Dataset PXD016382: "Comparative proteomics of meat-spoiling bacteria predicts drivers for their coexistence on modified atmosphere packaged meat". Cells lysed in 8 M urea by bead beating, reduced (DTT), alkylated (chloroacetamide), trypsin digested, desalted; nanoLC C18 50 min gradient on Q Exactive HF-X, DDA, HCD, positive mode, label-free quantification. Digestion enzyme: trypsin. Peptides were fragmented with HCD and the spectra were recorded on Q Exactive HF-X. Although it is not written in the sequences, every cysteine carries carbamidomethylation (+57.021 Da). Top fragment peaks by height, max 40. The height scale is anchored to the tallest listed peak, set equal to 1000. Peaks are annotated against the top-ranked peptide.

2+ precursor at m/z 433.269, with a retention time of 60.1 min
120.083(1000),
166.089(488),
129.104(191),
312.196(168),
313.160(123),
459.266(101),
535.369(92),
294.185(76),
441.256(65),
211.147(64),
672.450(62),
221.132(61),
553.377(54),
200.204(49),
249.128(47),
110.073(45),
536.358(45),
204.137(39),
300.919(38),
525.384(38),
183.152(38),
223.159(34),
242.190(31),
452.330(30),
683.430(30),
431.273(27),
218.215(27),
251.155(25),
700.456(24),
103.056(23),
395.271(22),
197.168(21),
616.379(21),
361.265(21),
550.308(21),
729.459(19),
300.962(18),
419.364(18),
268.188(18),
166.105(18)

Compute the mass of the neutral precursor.
With 1.00728 as the proton mass, (m/z − 1.00728) × 2 = 864.523 Da.

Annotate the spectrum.
120.083 -> imm F, 166.089 -> y1, 183.152 -> int LP-CO, 211.147 -> int LP, 221.132 -> int TF-CO, 242.190 -> b2, 249.128 -> int TF, 268.188 -> b5-H2O++, 294.185 -> int PLT-H2O, 312.196 -> int PLT, 313.160 -> y2, 452.330 -> b4, 459.266 -> int PLTF, 525.384 -> a5, 535.369 -> b5-H2O, 553.377 -> b5, 672.450 -> a6, 700.456 -> b6

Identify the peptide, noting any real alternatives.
{"KLPLTFF": 0.95}